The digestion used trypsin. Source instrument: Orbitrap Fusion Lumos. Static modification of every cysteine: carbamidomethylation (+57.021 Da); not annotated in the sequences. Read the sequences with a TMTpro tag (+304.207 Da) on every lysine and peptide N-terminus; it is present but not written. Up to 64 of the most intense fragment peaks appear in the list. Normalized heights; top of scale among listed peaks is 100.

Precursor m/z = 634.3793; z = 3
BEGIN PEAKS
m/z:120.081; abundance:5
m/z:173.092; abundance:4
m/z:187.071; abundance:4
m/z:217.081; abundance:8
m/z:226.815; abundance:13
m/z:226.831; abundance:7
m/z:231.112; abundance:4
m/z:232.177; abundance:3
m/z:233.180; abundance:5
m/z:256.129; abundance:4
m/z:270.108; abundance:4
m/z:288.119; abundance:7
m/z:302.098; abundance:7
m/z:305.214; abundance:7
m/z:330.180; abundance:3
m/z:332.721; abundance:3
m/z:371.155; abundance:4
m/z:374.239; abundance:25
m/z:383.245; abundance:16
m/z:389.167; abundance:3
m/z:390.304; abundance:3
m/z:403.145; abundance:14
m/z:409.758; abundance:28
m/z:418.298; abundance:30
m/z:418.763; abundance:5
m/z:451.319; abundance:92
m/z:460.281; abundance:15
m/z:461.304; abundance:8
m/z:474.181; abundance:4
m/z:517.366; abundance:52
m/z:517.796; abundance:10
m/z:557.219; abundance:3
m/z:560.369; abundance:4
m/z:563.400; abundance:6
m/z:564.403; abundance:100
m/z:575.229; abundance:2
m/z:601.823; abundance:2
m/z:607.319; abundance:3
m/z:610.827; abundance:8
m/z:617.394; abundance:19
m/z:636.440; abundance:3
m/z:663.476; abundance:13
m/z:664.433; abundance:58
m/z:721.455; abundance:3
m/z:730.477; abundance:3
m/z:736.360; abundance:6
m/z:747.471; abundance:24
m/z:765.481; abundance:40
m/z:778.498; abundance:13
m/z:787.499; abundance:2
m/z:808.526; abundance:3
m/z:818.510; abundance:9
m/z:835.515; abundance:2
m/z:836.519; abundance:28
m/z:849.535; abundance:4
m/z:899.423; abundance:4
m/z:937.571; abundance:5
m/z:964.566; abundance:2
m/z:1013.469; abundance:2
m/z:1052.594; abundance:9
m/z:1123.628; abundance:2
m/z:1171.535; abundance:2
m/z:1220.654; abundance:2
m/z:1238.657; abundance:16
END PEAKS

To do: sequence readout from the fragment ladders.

The 3+ precursor at m/z 634.3793 corresponds to a neutral mass of 1900.116 Da.

y ions in order from the C-terminus, measured from water plus a proton (19.018):
y1 451.319: +432.301 = K(+304.21)
y2 564.403: +113.084 = L/I
y3 663.476: +99.073 = V
y4 778.498: +115.022 = D
y5 849.535: +71.037 = A
y6 964.566: +115.031 = D
Taking the last y ion from MH+ leaves 936.56 = a gap of unknown composition

b ions in order from the N-terminus, measured from a proton (1.007):
b1 418.298: +417.291 = L/I with the terminal +304.21
b2 517.366: +99.068 = V
b3 664.433: +147.067 = F
b4 765.481: +101.048 = T
b5 836.519: +71.038 = A
b6 937.571: +101.052 = T
b7 1052.594: +115.023 = D
b8 1123.628: +71.034 = A
b9 1238.657: +115.029 = D
What is left from the last b ion to MH+ less water: 644.46 = a gap of unknown composition

Matched to IVFTATDADVIK, 1900.117 Da calc. Note that the steps do not separate L from I.

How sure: near certain
Fragment ions:
* 120.081 = imm(F)
* 173.092 = TA internal
* 187.071 = DA internal
* 217.081 = TD internal
* 270.108 = ATD-H2O internal
* 288.119 = ATD internal
* 302.098 = DAD internal
* 305.214 = whole tag
* 389.167 = TATD internal
* 390.304 = a1
* 403.145 = TDAD internal
* 418.298 = b1
* 451.319 = y1
* 517.366 = b2
* 564.403 = y2
* 636.440 = a3
* 663.476 = y3
* 664.433 = b3
* 747.471 = b4-H2O
* 765.481 = b4
* 778.498 = y4
* 808.526 = a5
* 818.510 = b5-H2O
* 836.519 = b5
* 849.535 = y5
* 937.571 = b6
* 964.566 = y6
* 1052.594 = b7
* 1123.628 = b8
* 1220.654 = b9-H2O
* 1238.657 = b9